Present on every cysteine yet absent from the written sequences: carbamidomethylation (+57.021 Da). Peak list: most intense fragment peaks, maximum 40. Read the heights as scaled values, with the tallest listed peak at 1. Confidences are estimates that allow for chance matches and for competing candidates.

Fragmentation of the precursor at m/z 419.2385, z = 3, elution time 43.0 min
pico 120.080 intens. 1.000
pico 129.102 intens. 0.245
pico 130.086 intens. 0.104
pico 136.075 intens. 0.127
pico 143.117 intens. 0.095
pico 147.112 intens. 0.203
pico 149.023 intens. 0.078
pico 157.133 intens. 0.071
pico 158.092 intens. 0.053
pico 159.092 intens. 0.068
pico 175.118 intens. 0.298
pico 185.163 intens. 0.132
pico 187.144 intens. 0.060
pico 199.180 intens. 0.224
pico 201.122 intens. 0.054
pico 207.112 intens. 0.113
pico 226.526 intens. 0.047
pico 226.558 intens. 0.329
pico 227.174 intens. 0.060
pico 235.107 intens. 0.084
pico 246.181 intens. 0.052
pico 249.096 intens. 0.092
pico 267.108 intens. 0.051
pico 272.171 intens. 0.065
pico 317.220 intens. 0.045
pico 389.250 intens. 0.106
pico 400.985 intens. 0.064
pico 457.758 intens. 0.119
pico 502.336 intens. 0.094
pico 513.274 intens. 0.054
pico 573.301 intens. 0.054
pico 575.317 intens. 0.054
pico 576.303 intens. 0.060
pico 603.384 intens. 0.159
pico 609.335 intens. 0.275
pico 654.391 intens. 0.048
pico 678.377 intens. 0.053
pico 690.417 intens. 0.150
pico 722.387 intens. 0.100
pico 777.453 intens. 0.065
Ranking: {"VIEHVDFVAVK": 0.99}
Mods: none; Calculated mass: 1254.6972 Da; Precursor error: -2.8 ppm; Intensity explained: 40%; Cleavages seen: 6 of 10; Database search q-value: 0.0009; Observed mass: 1254.694 Da
Marked peaks: 120.080 [imm F] | 129.102 [y1-H2O] | 147.112 [y1] | 185.163 [a2] | 457.758 [y8++] | 130.086 [y1-NH3] | 777.453 [y7] | 513.274 [y9-H2O++] | 678.377 [y6] | 246.181 [y2] | 317.220 [y3]

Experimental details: The sample: material: tomb wall material. Proteolysis: trypsin. How were the spectra acquired? On Orbitrap Exploris 480, using HCD.